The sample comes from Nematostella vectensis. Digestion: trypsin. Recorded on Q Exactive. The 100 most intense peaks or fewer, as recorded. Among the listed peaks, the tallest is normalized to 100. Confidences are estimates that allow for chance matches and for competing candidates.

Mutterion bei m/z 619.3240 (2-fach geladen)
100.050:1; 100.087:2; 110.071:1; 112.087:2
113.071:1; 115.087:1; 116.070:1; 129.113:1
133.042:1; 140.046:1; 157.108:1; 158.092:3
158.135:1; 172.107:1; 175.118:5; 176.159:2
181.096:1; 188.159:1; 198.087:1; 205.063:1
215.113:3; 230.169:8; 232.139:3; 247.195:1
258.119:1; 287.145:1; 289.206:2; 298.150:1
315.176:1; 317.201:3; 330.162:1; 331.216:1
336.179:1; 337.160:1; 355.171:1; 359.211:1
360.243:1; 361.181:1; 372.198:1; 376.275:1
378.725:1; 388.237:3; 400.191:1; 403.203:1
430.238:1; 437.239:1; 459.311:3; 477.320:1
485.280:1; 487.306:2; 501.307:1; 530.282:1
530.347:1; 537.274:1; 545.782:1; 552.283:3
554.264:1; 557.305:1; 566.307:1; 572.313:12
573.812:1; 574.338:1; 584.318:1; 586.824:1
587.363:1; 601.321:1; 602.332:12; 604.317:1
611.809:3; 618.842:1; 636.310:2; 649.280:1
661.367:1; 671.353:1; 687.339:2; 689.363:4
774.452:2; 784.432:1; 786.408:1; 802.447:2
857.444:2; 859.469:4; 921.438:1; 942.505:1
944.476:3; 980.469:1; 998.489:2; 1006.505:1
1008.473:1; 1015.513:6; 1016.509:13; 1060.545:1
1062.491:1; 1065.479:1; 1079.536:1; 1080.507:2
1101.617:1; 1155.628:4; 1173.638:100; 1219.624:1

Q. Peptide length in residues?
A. Its length is 10 residues.

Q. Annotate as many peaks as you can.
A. y1+ +R (175.118), y2+ +G (232.139), y6+ (636.310), y9+ +AVD (921.438), b1+ +[+229.1629]-S (317.201), b2+ +A (388.237), b3+ +V (487.306), b4+ +D (602.332), b5+ +S (689.363), b6+ +L (802.447), b7+ +G (859.469), b8+ +M[+15.9949] (1006.505), y1-H2O+ (157.108), y1-NH3+ (158.092), y2-NH3+ (215.113), y3-CH4SO+ (315.176), y4-CH4SO+ (372.198), y5-CH4SO+ (485.280), y6-CH4SO+ (572.313), y7-CH4SO+ (687.339), y8-CH4SO+ (786.408), y9-CH4SO+ (857.444), b4-H2O+ (584.318), b5-H2O+ (671.353), b6-H2O+ (784.432), b8-CH4SO+ (942.505), a1+ (289.206), a2+ (360.243), a3+ (459.311), a4+ (574.338), a5+ (661.367), a6+ (774.452), immonium R-NH3 (112.087), immonium R (129.113), tag ion (230.169)

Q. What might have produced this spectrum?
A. [+229.1629]-SAVDSLGM[+15.9949]GR - 0.99

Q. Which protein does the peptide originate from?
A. VWFA domain-containing protein (NEMVEDRAFT_v1g207953, A7S7E3), residues 7414 to 7423.

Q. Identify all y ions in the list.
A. y1, y2, y6 and y9.